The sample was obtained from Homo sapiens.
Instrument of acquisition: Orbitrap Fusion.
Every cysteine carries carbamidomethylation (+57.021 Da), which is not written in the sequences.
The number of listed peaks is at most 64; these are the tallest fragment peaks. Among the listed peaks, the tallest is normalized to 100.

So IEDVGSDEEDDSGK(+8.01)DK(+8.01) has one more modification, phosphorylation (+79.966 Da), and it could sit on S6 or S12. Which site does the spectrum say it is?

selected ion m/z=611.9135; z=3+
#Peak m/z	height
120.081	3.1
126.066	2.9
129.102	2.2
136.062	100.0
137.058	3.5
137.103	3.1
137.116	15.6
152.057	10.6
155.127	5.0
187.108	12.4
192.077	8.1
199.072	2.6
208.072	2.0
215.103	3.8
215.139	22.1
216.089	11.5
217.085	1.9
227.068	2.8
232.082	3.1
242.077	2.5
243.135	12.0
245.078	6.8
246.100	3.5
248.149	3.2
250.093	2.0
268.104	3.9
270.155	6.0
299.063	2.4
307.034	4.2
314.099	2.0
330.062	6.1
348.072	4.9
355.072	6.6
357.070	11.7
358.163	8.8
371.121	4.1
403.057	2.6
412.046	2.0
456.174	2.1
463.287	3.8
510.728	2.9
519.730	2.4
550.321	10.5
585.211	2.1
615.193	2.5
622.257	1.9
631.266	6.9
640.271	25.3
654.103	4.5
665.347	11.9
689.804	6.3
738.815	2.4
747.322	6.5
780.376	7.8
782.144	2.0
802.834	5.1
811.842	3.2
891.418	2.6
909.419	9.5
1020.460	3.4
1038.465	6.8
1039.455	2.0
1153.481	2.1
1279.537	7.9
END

S6 carries the modification: IEDVGS(+79.97)DEEDDSGK(+8.01)DK(+8.01). Evidence: y5 at 550.321, y6 at 665.347 and y8 at 909.419. Fits S6. Does not fit S12.

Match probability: 99%
Labelled peaks: [(640.271, "y12-98^2+"), (215.139, "a2"), (137.116, "y1-18"), (243.135, "b2"), (665.347, "y6"), (550.321, "y5"), (909.419, "y8"), (358.163, "b3"), (1279.537, "y12-98"), (780.376, "y7"), (1038.465, "y9"), (747.322, "y14-98^2+"), (689.804, "y13-98^2+"), (270.155, "y2"), (155.127, "y1"), (463.287, "y4"), (1020.460, "y9-18"), (811.842, "y15-98^2+"), (510.728, "y9-18^2+"), (891.418, "y8-18"), (519.730, "y9^2+"), (1153.481, "y10"), (1039.455, "y9 isotope")]